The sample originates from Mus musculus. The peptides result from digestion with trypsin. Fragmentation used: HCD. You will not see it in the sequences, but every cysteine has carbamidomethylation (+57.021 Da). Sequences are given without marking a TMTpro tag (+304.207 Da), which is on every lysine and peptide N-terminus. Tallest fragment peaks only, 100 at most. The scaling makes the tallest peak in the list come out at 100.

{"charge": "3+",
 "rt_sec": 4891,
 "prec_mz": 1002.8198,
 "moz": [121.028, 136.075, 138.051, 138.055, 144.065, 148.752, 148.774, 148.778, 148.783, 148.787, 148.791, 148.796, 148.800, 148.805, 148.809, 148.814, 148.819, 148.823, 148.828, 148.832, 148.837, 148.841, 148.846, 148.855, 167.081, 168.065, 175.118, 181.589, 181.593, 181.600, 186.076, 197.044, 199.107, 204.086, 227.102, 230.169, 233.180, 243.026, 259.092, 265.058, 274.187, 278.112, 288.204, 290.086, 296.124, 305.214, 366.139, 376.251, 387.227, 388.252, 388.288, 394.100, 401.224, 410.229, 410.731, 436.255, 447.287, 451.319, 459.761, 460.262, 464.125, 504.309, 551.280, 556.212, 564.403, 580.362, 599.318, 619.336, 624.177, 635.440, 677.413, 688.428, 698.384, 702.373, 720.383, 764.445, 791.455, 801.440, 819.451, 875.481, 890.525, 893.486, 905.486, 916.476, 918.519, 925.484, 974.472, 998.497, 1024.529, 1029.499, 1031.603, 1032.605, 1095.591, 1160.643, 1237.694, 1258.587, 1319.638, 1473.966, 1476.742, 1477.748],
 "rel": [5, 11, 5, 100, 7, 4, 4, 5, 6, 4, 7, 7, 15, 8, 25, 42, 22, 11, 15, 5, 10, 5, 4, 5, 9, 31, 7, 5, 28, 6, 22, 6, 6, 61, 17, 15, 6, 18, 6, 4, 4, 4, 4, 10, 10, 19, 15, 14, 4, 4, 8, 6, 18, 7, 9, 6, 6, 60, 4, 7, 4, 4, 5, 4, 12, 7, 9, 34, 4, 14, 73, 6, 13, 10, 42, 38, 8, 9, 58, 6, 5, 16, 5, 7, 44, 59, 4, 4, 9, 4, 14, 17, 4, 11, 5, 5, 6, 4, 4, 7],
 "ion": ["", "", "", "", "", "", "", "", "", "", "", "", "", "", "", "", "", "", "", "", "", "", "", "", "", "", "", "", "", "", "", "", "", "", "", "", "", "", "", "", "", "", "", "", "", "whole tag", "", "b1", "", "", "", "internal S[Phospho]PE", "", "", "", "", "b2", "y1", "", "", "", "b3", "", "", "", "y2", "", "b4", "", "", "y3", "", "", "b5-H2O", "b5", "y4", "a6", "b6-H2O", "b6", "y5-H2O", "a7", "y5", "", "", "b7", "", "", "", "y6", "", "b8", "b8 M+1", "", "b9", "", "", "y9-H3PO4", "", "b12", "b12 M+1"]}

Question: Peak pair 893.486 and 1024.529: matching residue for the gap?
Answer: The two peaks differ by 131.043; this matches methionine (M), residue mass 131.040.

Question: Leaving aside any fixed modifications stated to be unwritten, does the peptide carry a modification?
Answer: Yes, namely phosphorylation on S14.

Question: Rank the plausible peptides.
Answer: AAGDTVVIENSDIS[Phospho]PEMESPEK
Certainty: 0.98